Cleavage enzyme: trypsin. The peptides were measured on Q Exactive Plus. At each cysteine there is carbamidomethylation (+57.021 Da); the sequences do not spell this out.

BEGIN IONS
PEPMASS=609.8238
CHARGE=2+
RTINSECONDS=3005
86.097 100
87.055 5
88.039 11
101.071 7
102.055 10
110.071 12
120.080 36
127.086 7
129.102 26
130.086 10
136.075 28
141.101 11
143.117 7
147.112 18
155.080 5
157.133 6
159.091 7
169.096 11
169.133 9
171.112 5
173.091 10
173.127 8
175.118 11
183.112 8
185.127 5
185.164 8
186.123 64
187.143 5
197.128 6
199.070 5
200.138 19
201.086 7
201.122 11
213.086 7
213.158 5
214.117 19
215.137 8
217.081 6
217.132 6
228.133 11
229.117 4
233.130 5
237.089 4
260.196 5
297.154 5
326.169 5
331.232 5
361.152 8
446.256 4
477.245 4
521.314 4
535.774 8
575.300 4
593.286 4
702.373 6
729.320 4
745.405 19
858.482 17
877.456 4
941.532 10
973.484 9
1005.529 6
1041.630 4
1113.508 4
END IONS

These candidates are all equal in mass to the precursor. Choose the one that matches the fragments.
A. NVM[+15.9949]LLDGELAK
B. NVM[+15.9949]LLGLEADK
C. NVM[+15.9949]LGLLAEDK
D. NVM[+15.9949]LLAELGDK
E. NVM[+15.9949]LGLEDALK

Choice E (NVM[+15.9949]LGLEDALK).

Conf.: 99%
Fragment ions: 147.112 (y1), 260.196 (y2), 331.232 (y3), 446.256 (y4), 575.300 (y5), 745.405 (y7), 858.482 (y8), 1005.529 (y9), 214.117 (b2), 361.152 (b3), 129.102 (y1-H2O), 130.086 (y1-NH3), 297.154 (b3-CH4SO), 87.055 (a1), 186.123 (a2), 86.097 (immonium L/I), 88.039 (immonium D), 102.055 (immonium E)